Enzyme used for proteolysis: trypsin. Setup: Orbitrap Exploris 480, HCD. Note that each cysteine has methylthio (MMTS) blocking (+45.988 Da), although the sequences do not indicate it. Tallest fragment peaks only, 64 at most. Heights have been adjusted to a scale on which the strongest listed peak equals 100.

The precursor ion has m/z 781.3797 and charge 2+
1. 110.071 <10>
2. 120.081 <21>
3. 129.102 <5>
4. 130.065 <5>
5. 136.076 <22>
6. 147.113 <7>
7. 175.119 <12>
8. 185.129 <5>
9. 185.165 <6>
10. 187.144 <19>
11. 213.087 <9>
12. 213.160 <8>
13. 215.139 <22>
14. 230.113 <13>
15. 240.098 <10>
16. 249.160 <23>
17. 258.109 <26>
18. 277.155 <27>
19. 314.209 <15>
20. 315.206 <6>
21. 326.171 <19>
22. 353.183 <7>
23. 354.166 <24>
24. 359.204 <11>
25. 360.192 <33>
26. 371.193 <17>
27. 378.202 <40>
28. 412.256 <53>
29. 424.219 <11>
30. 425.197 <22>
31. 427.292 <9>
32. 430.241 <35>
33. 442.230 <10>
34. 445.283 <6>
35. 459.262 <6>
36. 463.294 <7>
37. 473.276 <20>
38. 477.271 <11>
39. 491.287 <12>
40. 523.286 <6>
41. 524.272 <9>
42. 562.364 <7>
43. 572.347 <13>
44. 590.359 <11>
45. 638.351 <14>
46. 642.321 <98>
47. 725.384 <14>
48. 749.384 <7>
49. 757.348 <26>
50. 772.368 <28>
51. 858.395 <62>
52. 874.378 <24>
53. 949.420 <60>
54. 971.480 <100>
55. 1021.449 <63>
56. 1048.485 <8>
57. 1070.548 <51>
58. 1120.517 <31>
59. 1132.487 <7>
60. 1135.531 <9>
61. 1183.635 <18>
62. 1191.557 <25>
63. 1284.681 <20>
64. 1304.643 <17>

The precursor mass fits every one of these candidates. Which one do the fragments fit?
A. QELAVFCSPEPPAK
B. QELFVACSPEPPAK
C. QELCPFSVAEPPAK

Answer: A
Matches among the b and y ions: 13 for A, 11 for B and 8 for C.

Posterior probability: 99%
Explained peaks: b9 1021.449 | y4 412.256 | y10 1120.517 | precursor-H2O²⁺ 772.368 | b2 258.109 | y11 1191.557 | y8 874.378 | b3-NH3 354.166 | Imm-F 120.081 | y12 1304.643 | b3 371.193 | y7 725.384 | y6 638.351 | a2 230.113 | b4-H2O 424.219 | b4 442.230 | b2-H2O 240.098 | b5-NH3 524.272 | b3-H2O 353.183 | b10-H2O 1132.487 | y1 147.113 | b5-H2O 523.286 | y3 315.206 | y1-H2O 129.102